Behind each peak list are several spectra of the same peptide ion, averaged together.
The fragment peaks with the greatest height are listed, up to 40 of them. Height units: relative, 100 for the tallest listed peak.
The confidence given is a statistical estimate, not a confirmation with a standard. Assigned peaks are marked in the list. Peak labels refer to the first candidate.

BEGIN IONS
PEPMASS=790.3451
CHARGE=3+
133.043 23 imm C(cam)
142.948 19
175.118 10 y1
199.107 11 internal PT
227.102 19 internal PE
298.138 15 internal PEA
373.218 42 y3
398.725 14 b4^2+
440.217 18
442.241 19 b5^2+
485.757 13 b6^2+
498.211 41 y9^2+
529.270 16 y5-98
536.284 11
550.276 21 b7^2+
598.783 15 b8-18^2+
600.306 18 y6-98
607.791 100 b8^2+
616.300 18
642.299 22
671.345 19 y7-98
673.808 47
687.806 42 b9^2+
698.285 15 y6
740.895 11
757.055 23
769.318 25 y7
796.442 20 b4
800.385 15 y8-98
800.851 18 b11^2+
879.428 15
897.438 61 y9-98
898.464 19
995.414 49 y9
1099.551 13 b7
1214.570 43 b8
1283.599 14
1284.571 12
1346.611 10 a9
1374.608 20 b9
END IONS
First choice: (+144.10)-K(+144.10)SYESSEDC(+57.02)PEAASS(+79.97)PTR - probable, 90%; else (+144.10)-K(+144.10)SYESSEDC(+57.02)PEAAS(+79.97)SPTR - unlikely, 5%
The peaks do not settle the modification site.
Explained intensity: 76%
Species: Mus musculus
Order not shown by the fragments: K1-E4, P10-E11, A13-S15, P16-T17

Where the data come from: Sample origin: Mus musculus. Fragmentation technique: HCD.